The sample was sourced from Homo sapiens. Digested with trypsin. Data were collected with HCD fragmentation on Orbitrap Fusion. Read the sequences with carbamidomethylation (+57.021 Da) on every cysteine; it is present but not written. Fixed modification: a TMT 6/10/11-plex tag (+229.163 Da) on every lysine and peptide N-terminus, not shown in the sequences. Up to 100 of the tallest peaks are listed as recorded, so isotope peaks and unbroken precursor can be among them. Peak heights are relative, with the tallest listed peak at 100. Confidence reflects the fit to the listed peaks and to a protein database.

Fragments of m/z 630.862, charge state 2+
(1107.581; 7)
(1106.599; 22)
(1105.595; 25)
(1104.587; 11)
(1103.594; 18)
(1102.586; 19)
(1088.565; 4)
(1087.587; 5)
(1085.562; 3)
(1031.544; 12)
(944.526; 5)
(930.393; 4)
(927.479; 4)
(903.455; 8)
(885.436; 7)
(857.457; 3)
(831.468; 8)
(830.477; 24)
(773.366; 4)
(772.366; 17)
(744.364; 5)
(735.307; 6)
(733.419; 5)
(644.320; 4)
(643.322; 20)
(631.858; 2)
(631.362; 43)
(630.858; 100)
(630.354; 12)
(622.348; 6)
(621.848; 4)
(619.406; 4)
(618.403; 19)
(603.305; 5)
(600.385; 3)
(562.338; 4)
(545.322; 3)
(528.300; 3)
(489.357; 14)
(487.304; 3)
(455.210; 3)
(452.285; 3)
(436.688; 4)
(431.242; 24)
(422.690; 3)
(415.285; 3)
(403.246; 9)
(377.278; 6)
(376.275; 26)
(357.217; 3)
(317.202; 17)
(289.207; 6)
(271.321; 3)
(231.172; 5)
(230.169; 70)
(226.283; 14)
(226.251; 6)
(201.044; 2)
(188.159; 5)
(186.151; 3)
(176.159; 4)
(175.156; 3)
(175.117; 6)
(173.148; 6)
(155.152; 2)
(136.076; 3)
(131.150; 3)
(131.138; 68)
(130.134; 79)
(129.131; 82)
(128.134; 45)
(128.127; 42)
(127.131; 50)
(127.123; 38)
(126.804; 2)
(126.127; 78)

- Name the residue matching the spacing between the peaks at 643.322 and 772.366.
  The two peaks differ by 129.044; this matches glutamate (E), residue mass 129.043.

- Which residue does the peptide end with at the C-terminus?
  K = lysine.

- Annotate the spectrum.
  376.275  y1
489.357  y2
618.403  y3
733.419  y4
830.477  y5
944.526  y6
317.202  b1
431.242  b2
528.300  b3
643.322  b4
772.366  b5
885.436  b6
600.385  y3-H2O
927.479  y6-NH3
289.207  a1
403.246  a2
857.457  a6
621.848  p-H2O(2+)
622.348  p-NH3(2+)
630.858  p(2+)
455.210  internal PDEL
230.169  cleaved tag
126.127  reporter
127.123  reporter
127.131  reporter
128.127  reporter
128.134  reporter
129.131  reporter
130.134  reporter
131.138  reporter
131.150  reporter
231.172  cleaved tag 13C
377.278  y1 13C
619.406  y3 13C
631.362  p(2+) 13C
631.858  p(2+) 13C2
644.320  b4 13C
773.366  b5 13C

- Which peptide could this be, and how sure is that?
  1. SNPDELK	0.99

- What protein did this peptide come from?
  BRCA1-associated protein (BRAP, Q7Z569), residues 79 to 85.

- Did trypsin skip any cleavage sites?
  No site was missed.

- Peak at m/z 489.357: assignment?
  At m/z 489.357: y2, corresponding to the last 2 residues (LK), charge 1+.

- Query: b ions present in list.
  b1, b2, b3, b4, b5 and b6.